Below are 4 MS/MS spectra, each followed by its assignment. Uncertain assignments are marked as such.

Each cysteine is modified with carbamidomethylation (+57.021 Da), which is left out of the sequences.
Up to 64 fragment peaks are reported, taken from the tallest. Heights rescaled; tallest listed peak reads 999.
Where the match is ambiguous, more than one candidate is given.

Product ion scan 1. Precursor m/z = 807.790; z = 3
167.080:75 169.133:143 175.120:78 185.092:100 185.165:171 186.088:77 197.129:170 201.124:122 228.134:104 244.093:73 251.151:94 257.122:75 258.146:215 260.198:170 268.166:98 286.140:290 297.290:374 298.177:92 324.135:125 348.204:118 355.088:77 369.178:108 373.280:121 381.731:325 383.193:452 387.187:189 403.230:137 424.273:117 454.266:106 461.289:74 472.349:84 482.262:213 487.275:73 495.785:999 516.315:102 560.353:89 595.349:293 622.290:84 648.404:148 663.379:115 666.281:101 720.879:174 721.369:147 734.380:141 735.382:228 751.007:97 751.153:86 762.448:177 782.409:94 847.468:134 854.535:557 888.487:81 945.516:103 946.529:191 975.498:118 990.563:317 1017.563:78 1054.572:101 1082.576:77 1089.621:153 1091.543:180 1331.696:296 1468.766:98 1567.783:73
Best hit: [Formyl]-SGLTPLHLVAQEGHVPVADVLIK (confidence 40%); else S[Formyl]GLTPLHLVAQEGHVPVADVLIK (confidence 25%); else SGLT[Formyl]PLHLVAQEGHVPVADVLIK (confidence 20%); else none of these (confidence 15%)
Positional isomers that this scan does not fully resolve.
Neutral mass: 2420.348 Da
Ion assignments (best match): 258.146 (a3); 260.198 (y2); 268.166 (internal-PVA); 286.140 (b3); 348.204 (internal-PLH); 369.178 (b4-H2O); 373.280 (y3); 383.193 (internal-PVAD); 387.187 (b4); 461.289 (internal-PLHL); 472.349 (y4); 482.262 (internal-PVADV); 560.353 (internal-PLHLV); 595.349 (internal-PVADVL); 734.380 (b7); 847.468 (b8); 854.535 (y8); 946.529 (b9); 975.498 (b19^2+); 1017.563 (b10); 1331.696 (b13); 1468.766 (b14)

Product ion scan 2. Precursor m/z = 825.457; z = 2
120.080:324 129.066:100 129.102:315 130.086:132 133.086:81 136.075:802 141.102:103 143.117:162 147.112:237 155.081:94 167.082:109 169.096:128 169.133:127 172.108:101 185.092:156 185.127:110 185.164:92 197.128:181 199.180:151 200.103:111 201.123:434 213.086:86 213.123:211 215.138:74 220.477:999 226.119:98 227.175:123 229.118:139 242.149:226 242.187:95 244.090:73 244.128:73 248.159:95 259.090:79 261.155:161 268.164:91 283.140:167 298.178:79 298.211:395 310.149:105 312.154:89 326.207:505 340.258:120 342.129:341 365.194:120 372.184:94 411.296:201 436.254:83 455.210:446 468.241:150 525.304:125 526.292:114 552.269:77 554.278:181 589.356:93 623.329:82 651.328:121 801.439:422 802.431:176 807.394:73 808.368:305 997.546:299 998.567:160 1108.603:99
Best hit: [Formyl]-LALQAQPVPDELVTK (confidence 90%)
Modifications: formylation on the N-terminus; Matched intensity: 35%; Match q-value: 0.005; Neutral mass: 1648.899 Da
Ion assignments: 129.102 (y1-H2O); 130.086 (y1-NH3); 147.112 (y1); 185.127 (a2); 213.123 (b2); 248.159 (y2); 298.211 (a3); 312.154 (internal-VPD); 326.207 (b3); 342.129 (internal-PDE); 436.254 (b4-H2O); 455.210 (internal-PDEL); 525.304 (b5); 554.278 (internal-PDELV); 589.356 (y5); 801.439 (y7); 997.546 (y9); 1108.603 (y10-NH3)

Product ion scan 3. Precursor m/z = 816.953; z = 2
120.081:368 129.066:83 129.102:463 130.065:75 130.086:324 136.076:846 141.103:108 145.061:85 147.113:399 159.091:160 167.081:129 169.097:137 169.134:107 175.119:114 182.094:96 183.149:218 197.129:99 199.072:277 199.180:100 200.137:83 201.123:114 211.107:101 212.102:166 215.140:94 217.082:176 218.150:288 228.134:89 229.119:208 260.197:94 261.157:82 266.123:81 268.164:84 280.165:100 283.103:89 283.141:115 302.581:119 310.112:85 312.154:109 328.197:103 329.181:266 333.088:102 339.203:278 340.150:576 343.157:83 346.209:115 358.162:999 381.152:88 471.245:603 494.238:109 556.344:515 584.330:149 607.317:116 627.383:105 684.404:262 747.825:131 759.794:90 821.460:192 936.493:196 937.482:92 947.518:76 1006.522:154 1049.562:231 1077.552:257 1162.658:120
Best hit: [Formyl]-ISEILLDHGAPIQAK (confidence 85%); else none of these (confidence 15%)
Modifications: formylation on the N-terminus; Matched intensity: 65%; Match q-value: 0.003; Neutral mass: 1631.891 Da
Ion assignments: 129.066 (internal-GA); 129.102 (y1-H2O); 130.086 (y1-NH3); 141.103 (internal-AP-CO); 147.113 (y1); 169.097 (internal-AP); 199.072 (internal-SE-H2O); 200.137 (y2-H2O); 201.123 (a2); 211.107 (b2-H2O); 217.082 (internal-SE); 218.150 (y2); 229.119 (b2); 266.123 (internal-HGA); 310.112 (internal-DHG); 328.197 (y3-H2O); 329.181 (y3-NH3); 339.203 (internal-PIQ); 340.150 (b3-H2O); 346.209 (y3); 358.162 (b3); 381.152 (internal-DHGA); 471.245 (b4); 556.344 (y5); 584.330 (b5); 627.383 (y6); 684.404 (y7); 821.460 (y8); 936.493 (y9); 1006.522 (b9); 1049.562 (a10); 1077.552 (b10); 1162.658 (y11)

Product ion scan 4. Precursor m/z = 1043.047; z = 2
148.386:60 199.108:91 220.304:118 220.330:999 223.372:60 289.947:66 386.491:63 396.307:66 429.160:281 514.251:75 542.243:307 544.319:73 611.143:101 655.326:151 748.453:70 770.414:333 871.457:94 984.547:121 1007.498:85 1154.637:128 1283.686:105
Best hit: [Formyl]-VADDLLFEGLLTPEGAQIR (confidence 90%)
Modifications: formylation on the N-terminus; Matched intensity: 51%; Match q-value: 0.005; Neutral mass: 2084.079 Da
Ion assignments: 199.108 (b2); 429.160 (b4); 514.251 (a5); 542.243 (b5); 544.319 (y5); 655.326 (b6); 770.414 (y7); 871.457 (y8); 984.547 (y9); 1154.637 (y11); 1283.686 (y12)

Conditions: Peptides were produced with trypsin as the protease. MS instrument: Q Exactive HF | fragmentation: HCD.